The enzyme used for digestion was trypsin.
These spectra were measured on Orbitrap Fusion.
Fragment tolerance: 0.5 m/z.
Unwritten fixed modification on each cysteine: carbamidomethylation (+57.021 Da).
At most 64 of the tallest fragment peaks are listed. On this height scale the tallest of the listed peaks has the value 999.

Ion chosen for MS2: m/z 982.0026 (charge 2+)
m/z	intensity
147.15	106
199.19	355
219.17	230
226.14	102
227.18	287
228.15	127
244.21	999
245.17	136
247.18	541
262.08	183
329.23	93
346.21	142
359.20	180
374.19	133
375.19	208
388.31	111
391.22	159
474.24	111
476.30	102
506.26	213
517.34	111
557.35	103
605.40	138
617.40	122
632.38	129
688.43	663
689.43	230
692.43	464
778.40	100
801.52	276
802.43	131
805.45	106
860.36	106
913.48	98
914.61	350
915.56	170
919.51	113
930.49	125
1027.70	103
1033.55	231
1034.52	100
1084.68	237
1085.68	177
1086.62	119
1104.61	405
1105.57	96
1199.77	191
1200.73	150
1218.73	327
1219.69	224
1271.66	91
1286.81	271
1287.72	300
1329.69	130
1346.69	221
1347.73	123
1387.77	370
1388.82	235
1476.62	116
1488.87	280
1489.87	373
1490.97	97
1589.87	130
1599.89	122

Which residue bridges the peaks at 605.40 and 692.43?
The difference is 87.03, which corresponds to serine (S), residue mass 87.03.

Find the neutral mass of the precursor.
Subtract 1.00728 from the m/z and multiply the result by 2: 1961.991 Da.

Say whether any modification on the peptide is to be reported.
None.

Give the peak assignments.
147.15: y1 +K
244.21: y2 +P
359.20: y3 +D
506.26: y4 +F
605.40: y5 +V
692.43: y6 +S
805.45: y7 +I
919.51: y8 +N
1033.55: y9 +N
517.34: y9^2
1104.61: y10 +A
1218.73: y11 +N
1346.69: y12 +Q
1589.87: y14 +NE
227.18: b2 +II
374.19: b3 +F
617.40: b5 +NE
930.49: b8 +QNA
1271.66: b11 +NNI
226.14: y2-H2O
1329.69: y12-NH3
913.48: b8-NH3
199.19: a2
346.21: a3
1034.52: y9 isotope
1105.57: y10 isotope
1219.69: y11 isotope
1347.73: y12 isotope

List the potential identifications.
IIFNEQNANNISVFDPK (confidence 99%)

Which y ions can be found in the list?
y1, y2, y3, y4, y5, y6, y7, y8, y9, y10, y11, y12 and y14.

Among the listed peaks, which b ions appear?
b2, b3, b5, b8 and b11.

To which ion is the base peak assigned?
The peak at m/z 244.21 comes from y2, that is, the last 2 residues (PK), charge 1+.

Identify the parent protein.
Lyase (Nmar_1199, A9A5U0), residues 348 to 364.